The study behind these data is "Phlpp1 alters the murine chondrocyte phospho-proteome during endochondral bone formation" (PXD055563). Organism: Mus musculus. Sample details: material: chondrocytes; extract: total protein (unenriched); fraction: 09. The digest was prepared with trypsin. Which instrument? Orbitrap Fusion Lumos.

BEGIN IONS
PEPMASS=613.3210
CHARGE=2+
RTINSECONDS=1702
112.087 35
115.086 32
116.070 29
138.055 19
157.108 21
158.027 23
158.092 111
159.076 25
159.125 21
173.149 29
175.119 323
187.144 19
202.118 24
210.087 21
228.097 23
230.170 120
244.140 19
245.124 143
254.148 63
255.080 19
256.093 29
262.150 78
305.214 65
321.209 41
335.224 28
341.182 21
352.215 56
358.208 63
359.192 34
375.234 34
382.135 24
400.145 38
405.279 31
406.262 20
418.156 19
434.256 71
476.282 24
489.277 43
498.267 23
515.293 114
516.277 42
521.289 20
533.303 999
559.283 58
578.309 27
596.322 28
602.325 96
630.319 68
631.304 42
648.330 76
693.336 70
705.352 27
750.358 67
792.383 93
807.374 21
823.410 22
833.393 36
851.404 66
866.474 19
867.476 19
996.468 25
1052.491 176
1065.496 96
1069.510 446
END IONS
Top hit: [+304.2071]-ESGN[+0.9840]GTLSR (confidence 0.99)
Precursor mass error: +0.3 ppm; Share of listed intensity explained: 61%; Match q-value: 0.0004; Taxon: Mus musculus; Precursor neutral mass: 1224.627 Da; Residues whose order the peaks leave open: none
Annotation:
175.119: y1
262.150: y2
375.234: y3
476.282: y4
533.303: y5
648.330: y6
705.352: y7
792.383: y8
434.256: b1
521.289: b2
578.309: b3
693.336: b4
750.358: b5
851.404: b6
157.108: y1-H2O
158.092: y1-NH3
244.140: y2-H2O
245.124: y2-NH3
358.208: y3-NH3
515.293: y5-H2O
516.277: y5-NH3
630.319: y6-H2O
631.304: y6-NH3
833.393: b6-H2O
406.262: a1
823.410: a6
159.076: GT internal
359.192: GTLS internal
112.087: imm(R-NH3)
305.214: whole tag